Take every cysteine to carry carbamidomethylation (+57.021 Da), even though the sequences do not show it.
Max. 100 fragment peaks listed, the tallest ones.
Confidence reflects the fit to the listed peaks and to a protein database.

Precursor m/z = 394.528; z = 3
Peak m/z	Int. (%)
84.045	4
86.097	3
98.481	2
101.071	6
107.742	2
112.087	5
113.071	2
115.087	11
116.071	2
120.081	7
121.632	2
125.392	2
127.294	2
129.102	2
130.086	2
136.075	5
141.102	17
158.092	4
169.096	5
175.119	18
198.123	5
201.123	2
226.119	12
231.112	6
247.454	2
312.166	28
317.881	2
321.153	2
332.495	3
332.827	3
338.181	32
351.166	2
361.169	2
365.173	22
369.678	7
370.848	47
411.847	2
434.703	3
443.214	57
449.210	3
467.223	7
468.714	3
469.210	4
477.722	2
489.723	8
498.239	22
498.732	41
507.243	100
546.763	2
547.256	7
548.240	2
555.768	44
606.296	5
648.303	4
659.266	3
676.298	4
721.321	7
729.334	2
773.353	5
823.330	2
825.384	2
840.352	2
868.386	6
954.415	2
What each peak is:
84.045 → E-H2O immonium
101.071 → Q immonium
112.087 → R-NH3 immonium
120.081 → F immonium
136.075 → Y immonium
141.102 → a2
158.092 → y1-NH3
169.096 → b2
175.119 → y1
198.123 → int PQ-CO
226.119 → int PQ
312.166 → y4²⁺
321.153 → y2-NH3
338.181 → y2
361.169 → y5-NH3²⁺
369.678 → y5²⁺
370.848 → y8³⁺
434.703 → y6-NH3²⁺
443.214 → y6²⁺
449.210 → y3-H2O
467.223 → y3
498.239 → y7-H2O²⁺
498.732 → y7-NH3²⁺
507.243 → y7²⁺
546.763 → y8-H2O²⁺
547.256 → y8-NH3²⁺
555.768 → y8²⁺
606.296 → y4-NH3
721.321 → y5-NH3
773.353 → int PQFDRE
868.386 → y6-NH3
Best hit: APQFDREYR [0.99]
Mods: none
Matched intensity: 81%
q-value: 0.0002
From protein: LTD domain-containing protein (ASPBRDRAFT_61553, A0A1L9V2F2)
Protein positions: 42-50
Order not fixed by the main ion series: none

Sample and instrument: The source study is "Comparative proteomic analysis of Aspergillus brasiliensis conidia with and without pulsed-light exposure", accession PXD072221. The biological material was derived from Aspergillus brasiliensis CBS 101740. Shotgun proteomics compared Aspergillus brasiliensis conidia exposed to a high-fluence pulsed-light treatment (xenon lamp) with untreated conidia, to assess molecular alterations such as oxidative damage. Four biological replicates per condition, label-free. Conditions of this sample: strain: CBS 101740; material: conidia; treatment: pulsed light; dose: 1.24 J/cm2. The enzyme used for digestion was trypsin. The experiment used Q Exactive HF as its mass spectrometer.